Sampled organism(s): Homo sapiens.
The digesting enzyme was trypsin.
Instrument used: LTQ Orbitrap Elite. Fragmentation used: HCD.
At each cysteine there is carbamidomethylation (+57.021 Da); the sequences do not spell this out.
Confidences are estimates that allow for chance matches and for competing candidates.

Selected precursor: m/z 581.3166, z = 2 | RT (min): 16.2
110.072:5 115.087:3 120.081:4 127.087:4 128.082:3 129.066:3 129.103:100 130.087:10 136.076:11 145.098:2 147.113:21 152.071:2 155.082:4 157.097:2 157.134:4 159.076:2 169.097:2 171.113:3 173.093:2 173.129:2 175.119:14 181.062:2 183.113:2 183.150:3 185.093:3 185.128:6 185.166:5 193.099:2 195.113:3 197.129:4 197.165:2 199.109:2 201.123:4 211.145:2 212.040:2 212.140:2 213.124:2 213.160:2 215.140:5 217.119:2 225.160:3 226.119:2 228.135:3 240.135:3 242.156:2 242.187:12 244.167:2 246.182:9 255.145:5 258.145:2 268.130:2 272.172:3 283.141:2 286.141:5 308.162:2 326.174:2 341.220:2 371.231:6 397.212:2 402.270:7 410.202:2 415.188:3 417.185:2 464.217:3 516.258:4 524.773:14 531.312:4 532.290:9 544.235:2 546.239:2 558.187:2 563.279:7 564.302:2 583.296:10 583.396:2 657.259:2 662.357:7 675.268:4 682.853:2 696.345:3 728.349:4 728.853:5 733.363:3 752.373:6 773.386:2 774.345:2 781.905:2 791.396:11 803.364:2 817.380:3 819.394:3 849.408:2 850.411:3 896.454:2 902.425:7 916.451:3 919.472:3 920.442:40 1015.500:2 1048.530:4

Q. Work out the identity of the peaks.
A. y1 at 147.113, y2 at 246.182, y4 at 402.270, y5 at 531.312, y6 at 662.357, y7 at 791.396, y8 at 920.442, y9 at 1048.530, y9(2+) at 524.773, b2 at 242.187, b3 at 371.231, b7 at 817.380, b8 at 916.451, b9 at 1015.500, y1-H2O at 129.103, y1-NH3 at 130.087, y7-H2O at 773.386, y8-H2O at 902.425, y9-NH3(2+) at 516.258, b2-NH3 at 225.160, int. EGV-H2O at 268.130, int. EGV at 286.141

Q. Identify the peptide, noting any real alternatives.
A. LKEEMEGVVK
Probability: 99%

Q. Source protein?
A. Serine/threonine-protein kinase TBK1 (TBK1, Q9UHD2), residues 693 to 702.